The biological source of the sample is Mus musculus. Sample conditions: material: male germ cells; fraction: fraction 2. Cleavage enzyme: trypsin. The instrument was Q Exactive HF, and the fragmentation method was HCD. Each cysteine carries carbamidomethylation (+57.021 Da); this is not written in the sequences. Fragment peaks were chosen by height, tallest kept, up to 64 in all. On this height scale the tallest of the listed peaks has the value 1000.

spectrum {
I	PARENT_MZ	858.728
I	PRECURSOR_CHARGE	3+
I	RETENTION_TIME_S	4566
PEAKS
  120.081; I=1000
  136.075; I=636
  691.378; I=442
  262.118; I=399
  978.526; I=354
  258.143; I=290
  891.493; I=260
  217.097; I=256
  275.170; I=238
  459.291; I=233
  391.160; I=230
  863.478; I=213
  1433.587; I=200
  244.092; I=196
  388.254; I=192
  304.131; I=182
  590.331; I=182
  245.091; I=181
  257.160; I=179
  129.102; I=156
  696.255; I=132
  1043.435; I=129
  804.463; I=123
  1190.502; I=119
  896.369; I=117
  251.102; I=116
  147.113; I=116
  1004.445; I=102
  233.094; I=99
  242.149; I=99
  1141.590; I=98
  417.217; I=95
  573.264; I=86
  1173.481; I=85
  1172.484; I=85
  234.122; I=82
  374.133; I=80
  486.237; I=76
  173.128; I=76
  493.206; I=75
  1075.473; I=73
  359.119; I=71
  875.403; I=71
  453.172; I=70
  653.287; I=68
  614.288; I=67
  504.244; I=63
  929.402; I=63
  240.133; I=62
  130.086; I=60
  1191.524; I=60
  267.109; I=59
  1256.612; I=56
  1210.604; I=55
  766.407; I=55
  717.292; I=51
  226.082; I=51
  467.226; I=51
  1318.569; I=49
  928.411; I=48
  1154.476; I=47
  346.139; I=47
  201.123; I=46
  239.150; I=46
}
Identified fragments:
y1 +K	147.113
y2 +Q	275.170
y3 +I	388.254
y4 +A	459.291
y5 +M	590.331
y6 +T	691.378
y7 +I	804.463
y8 +S	891.493
y9 +S	978.526
y10 +Y	1141.590
y11 +D	1256.612
b2 +FN	262.118
b3 +E	391.160
b7	875.403
b8 +E	1004.445
b9 +A	1075.473
b10 +D	1190.502
b11 +Q	1318.569
b12 +D	1433.587
y1-H2O	129.102
y1-NH3	130.086
y2-H2O	257.160
y2-NH3	258.143
b2-NH3	245.091
b3-NH3	374.133
b10-NH3	1173.481
a2	234.122
int SL-CO	173.128
int SL	201.123
int NE-H2O	226.082
int TM	233.094
int IQ	242.149
int NE	244.092
int YS	251.102
int HE	267.109
int TMA	304.131
int DQD	359.119
int ITMA	417.217
int HEAD	453.172
int SLHE	467.226
imm. F	120.081
imm. Y	136.075
Candidates:
  FNEFSLHEADQDYSSITMAIQK (prob. 99%)
Modified residues: none
Explained intensity: 80%
Cleavages seen: 17 of 21
Protein: Transcription initiation factor TFIID subunit 7-like (Taf7l, Q9D3R9)
Position in protein: 384-405
Measured neutral mass: 2573.162 Da